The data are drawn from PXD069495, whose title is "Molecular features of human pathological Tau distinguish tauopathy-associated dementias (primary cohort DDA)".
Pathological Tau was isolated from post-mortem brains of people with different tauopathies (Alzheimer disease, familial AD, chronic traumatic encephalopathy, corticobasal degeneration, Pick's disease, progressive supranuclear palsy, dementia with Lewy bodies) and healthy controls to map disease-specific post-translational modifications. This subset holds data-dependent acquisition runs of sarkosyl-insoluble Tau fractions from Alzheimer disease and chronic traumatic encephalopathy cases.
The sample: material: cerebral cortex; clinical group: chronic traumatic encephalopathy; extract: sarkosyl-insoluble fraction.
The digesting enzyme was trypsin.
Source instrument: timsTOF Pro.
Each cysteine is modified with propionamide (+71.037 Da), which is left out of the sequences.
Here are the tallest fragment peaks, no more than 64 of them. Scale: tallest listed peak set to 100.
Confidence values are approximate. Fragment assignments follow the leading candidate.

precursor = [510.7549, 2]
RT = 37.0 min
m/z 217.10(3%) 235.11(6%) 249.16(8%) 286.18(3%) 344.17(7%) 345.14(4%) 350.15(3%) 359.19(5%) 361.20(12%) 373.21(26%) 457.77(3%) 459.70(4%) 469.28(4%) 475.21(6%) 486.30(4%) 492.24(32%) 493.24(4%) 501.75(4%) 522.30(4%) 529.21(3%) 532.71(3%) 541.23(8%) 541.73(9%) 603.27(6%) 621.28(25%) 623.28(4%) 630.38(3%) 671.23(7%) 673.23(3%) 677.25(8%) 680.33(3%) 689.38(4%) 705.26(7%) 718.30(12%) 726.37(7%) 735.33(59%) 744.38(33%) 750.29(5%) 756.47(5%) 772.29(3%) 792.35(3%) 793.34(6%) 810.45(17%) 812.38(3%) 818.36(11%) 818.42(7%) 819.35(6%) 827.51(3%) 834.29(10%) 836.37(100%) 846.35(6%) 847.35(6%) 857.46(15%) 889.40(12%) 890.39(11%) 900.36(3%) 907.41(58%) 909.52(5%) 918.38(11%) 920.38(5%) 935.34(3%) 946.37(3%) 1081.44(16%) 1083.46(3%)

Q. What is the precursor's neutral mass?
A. In daltons, 1019.495, from (m/z − 1.00728) × 2.

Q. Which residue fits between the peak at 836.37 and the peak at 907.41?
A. The residue mass of alanine (A) is 71.04, which matches the gap of 71.04.

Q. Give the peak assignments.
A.
- 361.20: y2
- 492.24: y3
- 621.28: y4
- 735.33: y5
- 836.37: y6
- 907.41: y7
- 286.18: b3
- 344.17: y2-NH3
- 475.21: y3-NH3
- 603.27: y4-H2O
- 718.30: y5-NH3
- 818.36: y6-H2O
- 819.35: y6-NH3
- 889.40: y7-H2O
- 890.39: y7-NH3
- 501.75: p-H2O(2+)
- 345.14: TNE internal

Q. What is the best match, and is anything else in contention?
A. {"LATNEMWR": "secure, 99%"}

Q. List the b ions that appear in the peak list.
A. b3.